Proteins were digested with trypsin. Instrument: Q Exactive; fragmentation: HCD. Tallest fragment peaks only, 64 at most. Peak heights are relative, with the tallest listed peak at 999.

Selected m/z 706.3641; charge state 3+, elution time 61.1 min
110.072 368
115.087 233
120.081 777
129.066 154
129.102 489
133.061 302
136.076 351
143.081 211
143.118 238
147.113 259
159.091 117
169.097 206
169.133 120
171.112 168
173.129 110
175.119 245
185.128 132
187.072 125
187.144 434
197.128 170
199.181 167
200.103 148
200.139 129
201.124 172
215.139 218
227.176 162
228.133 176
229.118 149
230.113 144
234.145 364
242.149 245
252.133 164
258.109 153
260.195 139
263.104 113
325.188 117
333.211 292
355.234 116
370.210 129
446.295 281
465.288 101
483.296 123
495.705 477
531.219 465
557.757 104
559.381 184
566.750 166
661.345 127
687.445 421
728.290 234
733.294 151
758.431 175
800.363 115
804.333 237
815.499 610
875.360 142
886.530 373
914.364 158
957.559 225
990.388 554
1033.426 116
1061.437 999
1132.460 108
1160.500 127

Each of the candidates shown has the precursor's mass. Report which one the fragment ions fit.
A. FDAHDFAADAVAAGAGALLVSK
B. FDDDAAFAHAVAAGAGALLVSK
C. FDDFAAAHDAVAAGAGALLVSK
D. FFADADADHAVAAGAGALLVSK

A, which is FDAHDFAADAVAAGAGALLVSK. Matched fragment ions of the b and y series: 18 for A, 15 for B, 16 for C and 14 for D.

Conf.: 99%
Annotated peaks:
m/z 147.11: y1
m/z 234.15: y2
m/z 333.21: y3
m/z 446.30: y4
m/z 559.38: y5
m/z 687.45: y7
m/z 815.50: y9
m/z 886.53: y10
m/z 957.56: y11
m/z 263.10: b2
m/z 733.29: b6
m/z 804.33: b7
m/z 875.36: b8
m/z 990.39: b9
m/z 495.71: b9++
m/z 1061.44: b10
m/z 531.22: b10++
m/z 1160.50: b11
m/z 129.10: y1-H2O
m/z 215.14: y4-NH3++
m/z 115.09: internal AA-CO
m/z 129.07: internal AG
m/z 143.08: internal AA
m/z 143.12: internal AV-CO
m/z 171.11: internal AV
m/z 185.13: internal AL
m/z 187.07: internal DA
m/z 199.18: internal LL-CO
m/z 200.10: internal AAG
m/z 227.18: internal LL
m/z 242.15: internal AVA
m/z 258.11: internal AAD
m/z 355.23: internal GALL
m/z 110.07: imm H
m/z 120.08: imm F